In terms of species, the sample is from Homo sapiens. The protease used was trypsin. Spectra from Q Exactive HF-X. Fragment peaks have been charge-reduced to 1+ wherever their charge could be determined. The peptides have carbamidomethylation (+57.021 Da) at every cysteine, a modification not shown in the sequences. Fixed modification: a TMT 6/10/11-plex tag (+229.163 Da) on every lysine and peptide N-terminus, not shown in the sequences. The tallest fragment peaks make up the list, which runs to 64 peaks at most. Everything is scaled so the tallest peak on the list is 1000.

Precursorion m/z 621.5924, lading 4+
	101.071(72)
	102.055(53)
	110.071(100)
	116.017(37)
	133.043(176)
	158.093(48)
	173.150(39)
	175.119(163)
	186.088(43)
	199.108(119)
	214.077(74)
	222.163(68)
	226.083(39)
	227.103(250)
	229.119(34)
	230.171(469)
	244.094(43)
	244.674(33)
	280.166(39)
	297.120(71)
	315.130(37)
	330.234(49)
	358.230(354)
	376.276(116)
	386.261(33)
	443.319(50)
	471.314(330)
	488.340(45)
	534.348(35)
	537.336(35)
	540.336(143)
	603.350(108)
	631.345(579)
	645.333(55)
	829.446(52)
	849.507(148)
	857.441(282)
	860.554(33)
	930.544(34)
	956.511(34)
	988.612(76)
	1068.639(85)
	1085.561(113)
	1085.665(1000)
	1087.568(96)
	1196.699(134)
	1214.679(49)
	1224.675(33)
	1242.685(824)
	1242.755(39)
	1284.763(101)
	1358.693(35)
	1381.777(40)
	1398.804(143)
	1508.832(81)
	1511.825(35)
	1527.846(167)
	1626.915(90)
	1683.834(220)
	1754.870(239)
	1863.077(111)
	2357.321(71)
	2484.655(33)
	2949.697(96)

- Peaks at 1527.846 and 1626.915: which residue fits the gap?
  With a residue mass of 99.068, valine (V) matches the gap of 99.069.

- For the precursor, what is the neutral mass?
  Result 2482.340 Da; calc: (m/z − 1.00728) × 4.

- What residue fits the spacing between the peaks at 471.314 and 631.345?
  A difference of 160.031 is observed; it matches cysteine (C) with carbamidomethylation, residue mass 160.031.

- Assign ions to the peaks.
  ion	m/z
Imm-Q	101.071
Imm-E	102.055
Imm-C(cam)	133.043
y1-NH3	158.093
y1	175.119
internal NA	186.088
internal PE-CO	199.108
internal EN-H2O	226.083
internal PE	227.103
internal EV	229.119
intact tag	230.171
internal EN	244.094
internal ENA-H2O	297.120
internal ENA	315.130
a1	330.234
b1	358.230
a2	443.319
b2	471.314
a3	603.350
b3	631.345
a5	829.446
b5	857.441
y5	860.554
b6	956.511
y7	988.612
y8-NH3	1068.639
b7	1085.561
y8	1085.665
y9-NH3	1196.699
y10	1284.763
y11-NH3	1381.777
y11	1398.804
y12	1527.846
y13	1626.915

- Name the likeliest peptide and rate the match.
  {"QICPEVENAQPGALKSQR": "99%"}

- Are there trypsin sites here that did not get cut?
  missed=1; after K15.

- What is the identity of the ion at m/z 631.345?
  m/z 631.345 corresponds to b3, i.e. the first 3 residues (QIC), charge 1+.